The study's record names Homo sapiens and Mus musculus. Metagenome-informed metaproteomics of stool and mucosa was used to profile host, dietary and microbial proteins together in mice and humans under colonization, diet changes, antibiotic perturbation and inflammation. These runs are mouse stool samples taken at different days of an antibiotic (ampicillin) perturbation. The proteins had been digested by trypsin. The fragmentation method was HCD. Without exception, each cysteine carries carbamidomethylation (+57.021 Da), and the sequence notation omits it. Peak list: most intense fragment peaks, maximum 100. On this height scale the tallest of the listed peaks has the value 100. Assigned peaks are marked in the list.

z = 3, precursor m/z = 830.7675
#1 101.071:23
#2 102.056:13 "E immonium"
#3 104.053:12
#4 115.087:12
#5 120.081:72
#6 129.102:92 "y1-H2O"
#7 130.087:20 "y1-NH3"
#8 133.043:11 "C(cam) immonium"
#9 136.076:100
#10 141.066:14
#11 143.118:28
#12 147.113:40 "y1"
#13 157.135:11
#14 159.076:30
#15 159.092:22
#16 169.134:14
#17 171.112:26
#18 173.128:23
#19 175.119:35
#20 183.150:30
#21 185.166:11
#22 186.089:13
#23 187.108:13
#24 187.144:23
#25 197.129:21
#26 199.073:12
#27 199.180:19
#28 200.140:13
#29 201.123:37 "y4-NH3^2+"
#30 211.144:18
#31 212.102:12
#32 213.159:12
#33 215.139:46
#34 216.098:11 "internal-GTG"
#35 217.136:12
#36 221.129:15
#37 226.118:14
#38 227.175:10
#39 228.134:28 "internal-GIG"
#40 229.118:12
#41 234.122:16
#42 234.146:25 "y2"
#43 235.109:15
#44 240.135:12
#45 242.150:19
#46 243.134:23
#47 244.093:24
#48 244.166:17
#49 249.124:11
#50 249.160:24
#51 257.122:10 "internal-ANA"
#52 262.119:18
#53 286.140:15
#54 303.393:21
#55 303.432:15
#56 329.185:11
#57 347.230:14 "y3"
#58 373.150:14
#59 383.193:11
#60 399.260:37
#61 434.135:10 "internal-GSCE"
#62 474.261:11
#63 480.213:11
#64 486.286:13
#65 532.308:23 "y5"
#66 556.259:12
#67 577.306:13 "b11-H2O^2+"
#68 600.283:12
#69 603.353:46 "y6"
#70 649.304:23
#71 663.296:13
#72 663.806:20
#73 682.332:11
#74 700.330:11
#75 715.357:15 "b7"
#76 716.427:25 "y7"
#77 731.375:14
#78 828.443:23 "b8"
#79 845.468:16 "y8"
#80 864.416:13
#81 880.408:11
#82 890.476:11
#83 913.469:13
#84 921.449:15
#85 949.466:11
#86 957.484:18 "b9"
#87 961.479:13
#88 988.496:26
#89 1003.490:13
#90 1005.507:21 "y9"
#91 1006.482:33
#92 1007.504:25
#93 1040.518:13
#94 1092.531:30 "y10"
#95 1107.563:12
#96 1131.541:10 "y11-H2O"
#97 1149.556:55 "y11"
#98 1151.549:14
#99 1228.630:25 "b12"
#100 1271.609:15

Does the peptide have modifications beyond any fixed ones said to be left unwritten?
No, none.

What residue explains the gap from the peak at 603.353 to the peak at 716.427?
That is a gap of 113.074, so it matches leucine or isoleucine (L/I) (residue mass 113.084).

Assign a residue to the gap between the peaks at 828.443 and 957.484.
The gap equals 129.041 and corresponds to glutamate (E), which has a residue mass of 129.043.

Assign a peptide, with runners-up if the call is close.
- IKEEGTGIELTGIGSCEIANALSK: 0.99